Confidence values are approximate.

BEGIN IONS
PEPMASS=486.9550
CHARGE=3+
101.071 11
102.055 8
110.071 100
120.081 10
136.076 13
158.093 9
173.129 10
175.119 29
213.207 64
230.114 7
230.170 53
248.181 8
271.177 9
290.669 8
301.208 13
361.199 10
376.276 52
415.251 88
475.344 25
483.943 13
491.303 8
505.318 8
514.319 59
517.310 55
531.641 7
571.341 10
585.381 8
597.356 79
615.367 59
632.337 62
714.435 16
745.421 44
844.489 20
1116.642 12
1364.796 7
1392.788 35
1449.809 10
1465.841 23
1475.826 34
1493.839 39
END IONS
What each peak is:
ion	m/z
y1	175.119
y4	517.310
y5	632.337
y6	745.421
y7	844.489
b1	301.208
b2	415.251
b3	514.319
b4	615.367
b5	714.435
y1-NH3	158.093
y2-NH3	271.177
b4-H2O	597.356
internal TQ	230.114
imm(Q)	101.071
tag ion	230.170
Likeliest peptide: (tmt)-ANVTVLDTQIR
How sure: very high, 99%
PTMs: a TMT 6/10/11-plex tag on the N-terminus | Chemical formula: C60[13C]4H112N17[15N]O20 | Monoisotopic mass: 1457.8405 Da | Protein's organism: Homo sapiens | Neutral mass: 1457.843 Da | Residues whose order the peaks leave open: T8-I10

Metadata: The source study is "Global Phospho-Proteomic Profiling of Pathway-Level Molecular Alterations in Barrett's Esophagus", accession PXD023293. Organism of origin: Homo sapiens. Experimental condition: material: esophageal biopsy; multiplexed: Barrett's esophagus, paired adjacent normal and non-Barrett's control biopsies. The proteins had been digested by trypsin. Which instrument? Q Exactive HF-X. Where isotope peaks gave a fragment's charge, it was converted to its singly charged m/z.